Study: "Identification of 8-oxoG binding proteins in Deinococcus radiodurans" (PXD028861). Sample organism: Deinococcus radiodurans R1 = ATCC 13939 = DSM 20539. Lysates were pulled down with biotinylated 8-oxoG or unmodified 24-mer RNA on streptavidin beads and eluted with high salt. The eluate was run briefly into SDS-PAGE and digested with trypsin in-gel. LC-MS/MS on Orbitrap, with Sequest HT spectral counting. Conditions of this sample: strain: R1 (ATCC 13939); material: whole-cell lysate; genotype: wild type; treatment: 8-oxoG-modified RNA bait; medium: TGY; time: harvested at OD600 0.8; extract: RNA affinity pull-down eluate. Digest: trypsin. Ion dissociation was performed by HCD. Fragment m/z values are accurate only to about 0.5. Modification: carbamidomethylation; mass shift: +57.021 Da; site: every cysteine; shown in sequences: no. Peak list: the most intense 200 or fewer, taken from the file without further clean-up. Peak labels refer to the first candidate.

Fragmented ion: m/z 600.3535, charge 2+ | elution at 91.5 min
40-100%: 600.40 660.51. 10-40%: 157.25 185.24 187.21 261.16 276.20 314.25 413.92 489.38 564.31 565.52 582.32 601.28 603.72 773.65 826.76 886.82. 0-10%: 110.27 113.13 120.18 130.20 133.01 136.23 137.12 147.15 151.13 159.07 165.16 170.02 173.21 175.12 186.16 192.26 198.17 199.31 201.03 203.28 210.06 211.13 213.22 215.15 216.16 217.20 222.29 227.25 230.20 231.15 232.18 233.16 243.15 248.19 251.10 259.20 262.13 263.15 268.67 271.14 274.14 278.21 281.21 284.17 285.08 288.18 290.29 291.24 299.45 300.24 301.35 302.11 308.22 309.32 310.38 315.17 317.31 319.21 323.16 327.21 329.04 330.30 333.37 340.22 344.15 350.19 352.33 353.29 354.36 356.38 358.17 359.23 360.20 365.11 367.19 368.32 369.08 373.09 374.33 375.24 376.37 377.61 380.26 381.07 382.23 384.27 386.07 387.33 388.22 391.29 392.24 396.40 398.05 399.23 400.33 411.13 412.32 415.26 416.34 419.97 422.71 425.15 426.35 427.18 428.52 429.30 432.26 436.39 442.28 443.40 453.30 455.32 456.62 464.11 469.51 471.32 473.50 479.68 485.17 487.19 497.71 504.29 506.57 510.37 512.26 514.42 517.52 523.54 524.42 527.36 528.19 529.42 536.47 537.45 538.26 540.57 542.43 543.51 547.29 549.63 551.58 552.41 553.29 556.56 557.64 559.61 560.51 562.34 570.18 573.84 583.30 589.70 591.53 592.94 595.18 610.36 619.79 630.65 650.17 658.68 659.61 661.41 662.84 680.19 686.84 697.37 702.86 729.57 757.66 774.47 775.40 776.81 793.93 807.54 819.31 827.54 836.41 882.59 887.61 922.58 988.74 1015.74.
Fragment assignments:
a2 or y1-H2O	157.25
y1	175.12
b2	185.24
y2	276.20
b3	314.25
y3	391.29
y4	504.29
b5	540.57
precursor-H2O^2	591.53
y6	660.51
y6 M+1	661.41
y7	773.65
y7 M+1	774.47
y8	886.82
y9	1015.74
Sequences that fit: {"LAELLGVLDTR": "secure, 99%"}
Elemental formula: C53H94N14O17
Error: +0.3 ppm
Backbone bonds with an ion: 8 of 10
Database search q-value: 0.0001
Protein: Probable replication restart protein PriA (priA, P0DXX8)
Measured neutral mass: 1198.692 Da
Order taken from the database: L1-A2, G6-V7